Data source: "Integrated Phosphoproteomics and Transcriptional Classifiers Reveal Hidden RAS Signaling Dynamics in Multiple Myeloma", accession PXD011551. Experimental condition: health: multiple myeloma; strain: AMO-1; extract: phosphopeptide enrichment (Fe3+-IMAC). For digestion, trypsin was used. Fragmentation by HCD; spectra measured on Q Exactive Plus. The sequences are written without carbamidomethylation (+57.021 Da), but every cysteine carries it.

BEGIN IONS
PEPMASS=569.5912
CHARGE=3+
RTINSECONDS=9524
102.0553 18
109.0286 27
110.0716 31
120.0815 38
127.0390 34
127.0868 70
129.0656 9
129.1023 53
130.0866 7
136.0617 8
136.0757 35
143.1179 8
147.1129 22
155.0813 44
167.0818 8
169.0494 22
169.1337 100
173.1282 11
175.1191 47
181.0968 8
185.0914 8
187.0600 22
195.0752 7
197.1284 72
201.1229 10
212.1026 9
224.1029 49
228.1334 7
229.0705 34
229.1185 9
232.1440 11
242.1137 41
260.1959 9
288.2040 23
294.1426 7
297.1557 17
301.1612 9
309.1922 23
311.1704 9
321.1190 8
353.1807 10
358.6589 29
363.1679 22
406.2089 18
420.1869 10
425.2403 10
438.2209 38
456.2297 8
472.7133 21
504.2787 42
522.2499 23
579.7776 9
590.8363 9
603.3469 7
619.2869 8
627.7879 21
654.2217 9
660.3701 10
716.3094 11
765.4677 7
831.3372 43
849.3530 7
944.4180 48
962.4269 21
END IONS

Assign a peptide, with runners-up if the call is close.
GPSLNPVLDYDHGS[Phospho]R
Estimated confidence: 99%

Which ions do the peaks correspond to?
175.1191 -> y1 | 155.0813 -> b2 | 242.1137 -> b3 | 301.1612 -> y3-H3PO4 | 438.2209 -> y4-H3PO4 | 716.3094 -> y6-H3PO4 | 358.6589 -> y6-H3PO4^2 | 831.3372 -> y7-H3PO4 | 944.4180 -> y8-H3PO4 | 472.7133 -> y8-H3PO4^2 | 522.2499 -> y9-H3PO4^2 | 627.7879 -> y11-H3PO4^2 | 224.1029 -> b3-H2O | 127.0868 -> a2 | 311.1704 -> NPV internal | 425.2403 -> PVLD internal | 110.0716 -> immonium H | 136.0757 -> immonium Y

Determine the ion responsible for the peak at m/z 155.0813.
The peak at m/z 155.0813 comes from b2, that is, the first 2 residues (GP), charge 1+.